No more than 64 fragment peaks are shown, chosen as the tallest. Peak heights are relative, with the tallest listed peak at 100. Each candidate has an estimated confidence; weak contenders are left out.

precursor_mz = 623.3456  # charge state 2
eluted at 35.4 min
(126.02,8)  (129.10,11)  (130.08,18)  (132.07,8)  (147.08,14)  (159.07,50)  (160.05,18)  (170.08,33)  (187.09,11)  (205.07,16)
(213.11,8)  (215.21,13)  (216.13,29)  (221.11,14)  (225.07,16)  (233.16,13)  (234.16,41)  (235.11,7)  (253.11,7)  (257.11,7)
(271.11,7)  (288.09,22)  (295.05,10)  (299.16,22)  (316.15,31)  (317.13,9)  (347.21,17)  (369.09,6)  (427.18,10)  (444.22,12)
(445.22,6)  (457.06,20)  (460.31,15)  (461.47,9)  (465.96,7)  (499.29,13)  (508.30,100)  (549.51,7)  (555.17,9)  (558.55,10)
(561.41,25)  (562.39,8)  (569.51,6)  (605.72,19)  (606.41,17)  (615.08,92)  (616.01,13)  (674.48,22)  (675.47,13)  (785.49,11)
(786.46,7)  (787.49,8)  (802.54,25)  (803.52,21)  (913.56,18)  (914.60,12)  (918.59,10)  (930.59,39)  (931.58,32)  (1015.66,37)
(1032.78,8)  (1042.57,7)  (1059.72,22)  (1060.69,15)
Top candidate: WEQQLTLISK
Confidence: firm
Also possible: none found
Mods: none | Elemental formula: C57H92N14O17 | Monoisotopic mass: 1244.6765 Da | Explained intensity: 37% | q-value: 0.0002 | Organism: Ruminiclostridium cellulolyticum | Neutral mass: 1244.677 Da | Residues whose order the peaks leave open: none
Ions assigned:
- y2, 234.16
- y8, 930.59
- b2, 316.15
- y2-18, 216.13
- y5, 561.41
- y7, 802.54
- a2, 288.09
- y9, 1059.72
- y6, 674.48
- y8-17, 913.56
- y1-17, 130.08
- y3, 347.21
- y4, 460.31
- y9 isotope, 1060.69
- y1, 147.08
- b3, 444.22
- y8-17 isotope, 914.60
- y1-18, 129.10
- y7-17, 785.49
- b3-17, 427.18
- b4-17, 555.17
- y5 isotope, 562.39
- y8^2, 465.96
- y9-17, 1042.57

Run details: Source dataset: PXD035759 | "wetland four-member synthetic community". Recorded for this sample: organism: Ruminiclostridium cellulolyticum + Desulfovibrio vulgaris + Methanospirillum hungatei + Methanosaeta concilii; strain: H10 + Hildenborough + JF-1 + GP6; material: cells (quad-culture cell pellet); medium: modified VM medium with 10 g/L cellulose. The digesting enzyme was trypsin. Spectra were acquired by HCD fragmentation; the instrument was LTQ Orbitrap Elite. The fragment scans are low resolution (about ±0.5 m/z).